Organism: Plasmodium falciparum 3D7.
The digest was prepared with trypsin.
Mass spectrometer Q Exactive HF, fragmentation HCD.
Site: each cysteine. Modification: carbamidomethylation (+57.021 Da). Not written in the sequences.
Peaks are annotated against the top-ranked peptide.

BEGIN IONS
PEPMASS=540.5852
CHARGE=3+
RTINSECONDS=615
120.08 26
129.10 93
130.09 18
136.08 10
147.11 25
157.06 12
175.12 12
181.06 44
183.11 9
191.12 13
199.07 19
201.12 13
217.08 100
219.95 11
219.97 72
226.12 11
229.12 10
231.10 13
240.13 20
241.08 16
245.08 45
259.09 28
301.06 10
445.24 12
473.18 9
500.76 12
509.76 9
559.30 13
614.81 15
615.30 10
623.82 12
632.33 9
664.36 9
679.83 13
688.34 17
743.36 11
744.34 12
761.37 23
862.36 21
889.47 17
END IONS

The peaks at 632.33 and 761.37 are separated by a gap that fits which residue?
The gap is 129.04, which matches glutamate (E), residue mass 129.04.

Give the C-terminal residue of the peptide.
Lysine (K).

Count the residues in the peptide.
The peptide has 13 residues.

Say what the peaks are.
147.11 y1 +K; 632.33 y5; 761.37 y6 +E; 889.47 y7 +K; 445.24 y7++; 509.76 y8++ +E; 559.30 y9++ +V; 623.82 y10++ +E; 688.34 y11++ +E; 245.08 b2 +DE; 129.10 y1-H2O; 130.09 y1-NH3; 615.30 y5-NH3; 743.36 y6-H2O; 744.34 y6-NH3; 500.76 y8-H2O++; 614.81 y10-H2O++; 679.83 y11-NH3++; 217.08 a2; 201.12 int EV-CO; 229.12 int EV; 231.10 int EE-CO; 241.08 int EE-H2O; 259.09 int EE

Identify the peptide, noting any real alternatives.
DEEEVEKEENNKK (99%)